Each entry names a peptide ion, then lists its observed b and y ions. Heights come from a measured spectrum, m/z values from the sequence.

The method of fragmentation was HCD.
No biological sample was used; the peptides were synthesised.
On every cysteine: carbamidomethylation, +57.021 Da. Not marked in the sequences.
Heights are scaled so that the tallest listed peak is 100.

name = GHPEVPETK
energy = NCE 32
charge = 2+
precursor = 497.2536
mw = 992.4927
147.113/12[y1] 195.088/100[b2] 248.160/18[y2]
400.213/8[y7^2+] 468.743/8[y8^2+] 474.256/52[y4]
520.251/8[b5] 573.324/11[y5] 702.367/2[y6]
746.347/2[b7] 799.420/69[y7]

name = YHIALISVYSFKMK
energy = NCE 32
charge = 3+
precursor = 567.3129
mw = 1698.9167
147.113/37[y1] 243.129/8[b4^2+] 278.153/7[y2]
301.130/47[b2] 402.210/24[y6^2+] 406.248/12[y3]
414.214/20[b3] 485.251/33[b4] 495.260/15[y8^2+]
553.317/25[y4] 598.335/78[b5] 640.349/67[y5]
711.419/35[b6] 798.451/22[b7] 803.412/100[y6]
902.480/18[y7] 989.512/39[y8]

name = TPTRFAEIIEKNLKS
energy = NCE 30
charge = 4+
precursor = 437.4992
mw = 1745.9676
106.050/48[y1] 197.127/8[y5^3+] 199.108/17[b2]
228.632/6[b4^2+] 234.145/29[y2] 295.187/11[y5^2+]
337.685/15[b6^2+] 347.229/8[y3] 359.708/10[y6^2+]
402.206/19[b7^2+] 416.250/24[y7^2+] 458.748/6[b8^2+]
461.272/30[y4] 472.792/19[y8^2+] 516.963/53[y13^3+]
537.314/7[y9^2+] 549.314/100[y14^3+] 589.367/37[y5]
674.362/12[b6] 718.409/71[y6] 803.405/34[b7]
831.493/31[y7] 916.489/16[b8]

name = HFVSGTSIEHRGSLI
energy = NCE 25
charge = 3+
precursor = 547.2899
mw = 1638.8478
132.102/21[y1] 245.186/7[y2] 285.135/53[b2]
315.156/3[b6^2+] 341.703/20[y6^2+] 384.203/9[b3]
406.225/14[y7^2+] 462.767/14[y8^2+] 471.235/3[b4]
506.283/14[y9^2+] 528.257/8[b5] 545.341/17[y5]
548.265/9[b10^2+] 585.317/3[y11^2+] 626.315/10[b11^2+]
628.833/30[y12^2+] 678.367/100[y13^2+] 682.399/46[y6]
698.342/42[b13^2+] 716.336/34[b7] 751.902/89[y14^2+]
754.884/31[b14^2+] 811.442/71[y7] 829.420/9[b8]
924.526/8[y8] 958.463/12[b9] 1011.558/4[y9]

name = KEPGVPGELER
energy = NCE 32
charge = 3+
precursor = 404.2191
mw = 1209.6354
175.119/33[y1] 258.145/38[b2] 273.648/1[y4^2+]
304.162/9[y2] 350.685/59[y6^2+] 355.198/2[b3]
412.219/36[b4] 417.246/24[y3] 511.287/42[b5]
546.288/22[y4] 603.310/100[y5] 665.362/2[b7]
700.362/36[y6]

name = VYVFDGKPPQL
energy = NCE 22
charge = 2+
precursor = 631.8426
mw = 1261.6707
132.102/2[y1] 260.160/1[y2] 263.139/100[b2]
357.213/2[y3] 362.207/46[b3] 451.243/3[y8^2+]
453.740/1[b8^2+] 454.266/31[y4] 500.777/21[y9^2+]
502.266/1[b9^2+] 509.276/7[b4] 566.295/8[b10^2+]
582.308/7[y10^2+] 624.303/10[b5] 639.382/26[y6]
681.324/1[b6] 754.409/45[y7] 809.419/5[b7]
901.478/91[y8] 906.472/1[b8] 1000.546/54[y9]
1003.525/1[b9] 1131.583/1[b10] 1163.609/2[y10]